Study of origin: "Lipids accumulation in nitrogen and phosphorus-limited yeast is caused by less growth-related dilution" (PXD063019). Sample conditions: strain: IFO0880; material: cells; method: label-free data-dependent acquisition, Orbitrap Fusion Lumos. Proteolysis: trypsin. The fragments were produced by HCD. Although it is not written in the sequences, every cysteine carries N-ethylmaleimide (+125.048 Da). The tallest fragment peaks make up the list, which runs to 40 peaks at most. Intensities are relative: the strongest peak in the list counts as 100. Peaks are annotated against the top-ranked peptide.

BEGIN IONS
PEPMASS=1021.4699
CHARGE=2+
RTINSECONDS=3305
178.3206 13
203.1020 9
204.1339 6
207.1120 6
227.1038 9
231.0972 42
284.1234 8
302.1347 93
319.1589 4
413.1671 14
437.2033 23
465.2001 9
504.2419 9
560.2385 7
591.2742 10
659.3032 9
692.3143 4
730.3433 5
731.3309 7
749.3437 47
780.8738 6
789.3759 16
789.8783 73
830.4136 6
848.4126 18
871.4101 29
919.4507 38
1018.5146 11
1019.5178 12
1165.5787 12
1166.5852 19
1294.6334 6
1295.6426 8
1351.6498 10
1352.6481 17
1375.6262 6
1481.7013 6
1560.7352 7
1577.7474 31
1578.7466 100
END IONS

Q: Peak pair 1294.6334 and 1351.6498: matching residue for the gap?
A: The two peaks differ by 57.0164; this matches glycine (G), residue mass 57.0215.

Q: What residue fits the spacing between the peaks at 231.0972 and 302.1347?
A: The match is alanine (A): gap 71.0375, residue mass 71.0371.

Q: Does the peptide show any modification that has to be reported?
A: No, none.

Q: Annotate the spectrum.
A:
- y2, 204.1339
- y3, 319.1589
- y6, 504.2419
- y7, 591.2742
- y8, 692.3143
- y9, 749.3437
- y10, 848.4126
- y11, 919.4507
- y12, 1018.5146
- y13, 1165.5787
- y14, 1294.6334
- y15, 1351.6498
- y17, 1577.7474
- y17(2+), 789.3759
- b2, 231.0972
- b3, 302.1347
- b4, 465.2001
- y9-H2O, 731.3309
- y17-NH3, 1560.7352
- y17-NH3(2+), 780.8738
- b3-H2O, 284.1234
- a2, 203.1020
- a4, 437.2033
- int PE, 227.1038
- int PEGE, 413.1671
- int PEGEF, 560.2385
- int PEGEFV, 659.3032
- y12+i, 1019.5178
- y14+i, 1295.6426
- y15+i, 1352.6481

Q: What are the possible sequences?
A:
1. TEAYPEGEFVAVGTSGGADGK (confidence 99%)

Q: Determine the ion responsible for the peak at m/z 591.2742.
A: The ion observed at m/z 591.2742 is y7. It represents the last 7 residues (SGGADGK), charge 1+.

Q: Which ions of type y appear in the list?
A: y2, y3, y6, y7, y8, y9, y10, y11, y12, y13, y14, y15 and y17.

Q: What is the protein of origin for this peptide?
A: BY PROTMAP: gi|342319710|gb|EGU11657.1| Small nucleolar ribonucleoprotein complex subunit Utp14 [Rhodotorula glutinis ATCC 204091] (FGENESH: predicted gene_6.361, A0A0K3CF46, Rhodotorula toruloides), residues 306 to 326 (shared; other genes: 2).